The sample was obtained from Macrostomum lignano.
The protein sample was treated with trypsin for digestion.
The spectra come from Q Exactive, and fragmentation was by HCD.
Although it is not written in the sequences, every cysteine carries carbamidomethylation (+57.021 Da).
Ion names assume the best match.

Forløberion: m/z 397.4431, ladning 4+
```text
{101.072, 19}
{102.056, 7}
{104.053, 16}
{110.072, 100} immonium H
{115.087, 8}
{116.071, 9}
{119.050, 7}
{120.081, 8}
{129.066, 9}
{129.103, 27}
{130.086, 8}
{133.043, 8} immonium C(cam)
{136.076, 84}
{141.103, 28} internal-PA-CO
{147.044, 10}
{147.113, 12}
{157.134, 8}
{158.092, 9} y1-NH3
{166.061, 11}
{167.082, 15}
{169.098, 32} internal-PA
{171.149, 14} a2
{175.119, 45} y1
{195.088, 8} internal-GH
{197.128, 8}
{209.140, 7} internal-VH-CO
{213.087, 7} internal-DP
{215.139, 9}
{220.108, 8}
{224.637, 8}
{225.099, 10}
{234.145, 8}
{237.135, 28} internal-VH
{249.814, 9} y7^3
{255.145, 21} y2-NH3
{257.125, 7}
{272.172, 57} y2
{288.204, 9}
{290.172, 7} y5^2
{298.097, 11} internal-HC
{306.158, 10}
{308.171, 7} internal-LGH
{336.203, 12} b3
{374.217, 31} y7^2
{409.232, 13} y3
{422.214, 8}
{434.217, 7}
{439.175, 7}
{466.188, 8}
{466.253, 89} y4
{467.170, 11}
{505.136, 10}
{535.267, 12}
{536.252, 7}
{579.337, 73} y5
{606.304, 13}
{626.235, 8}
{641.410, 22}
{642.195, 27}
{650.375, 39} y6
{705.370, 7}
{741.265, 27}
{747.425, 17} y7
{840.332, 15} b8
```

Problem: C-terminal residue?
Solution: That is arginine (R).

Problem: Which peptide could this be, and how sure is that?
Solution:
1. VVHCDGGDPALGHPR [firm]